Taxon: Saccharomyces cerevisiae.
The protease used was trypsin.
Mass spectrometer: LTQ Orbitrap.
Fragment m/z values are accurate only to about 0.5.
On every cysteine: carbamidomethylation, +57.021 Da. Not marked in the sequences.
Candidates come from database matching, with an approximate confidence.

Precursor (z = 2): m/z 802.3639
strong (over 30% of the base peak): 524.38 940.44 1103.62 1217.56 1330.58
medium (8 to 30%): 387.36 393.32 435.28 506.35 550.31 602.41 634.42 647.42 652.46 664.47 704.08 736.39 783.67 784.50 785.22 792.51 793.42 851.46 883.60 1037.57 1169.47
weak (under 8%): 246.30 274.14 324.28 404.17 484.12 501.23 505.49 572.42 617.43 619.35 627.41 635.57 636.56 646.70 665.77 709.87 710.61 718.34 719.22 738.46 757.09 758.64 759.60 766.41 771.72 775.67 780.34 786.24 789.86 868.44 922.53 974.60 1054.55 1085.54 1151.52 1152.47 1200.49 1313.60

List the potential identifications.
CLLNYGFWDSSNK (99%)

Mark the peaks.
y4 435.28
y5 550.31
y6 736.39
y7 883.60
y8 940.44
y9 1103.62
y10 1217.56
y11 1330.58
b2 274.14
b3 387.36
b4 501.23
b5 664.47
b7 868.44
b8 1054.55
b9 1169.47
y6-H2O 718.34
y8-H2O 922.53
y9-H2O 1085.54
y10-NH3 1200.49
y11-NH3 1313.60
b5-NH3 647.42
b7-NH3 851.46
b8-NH3 1037.57
b9-H2O 1151.52
a2 246.30
prec-H2O²⁺ 793.42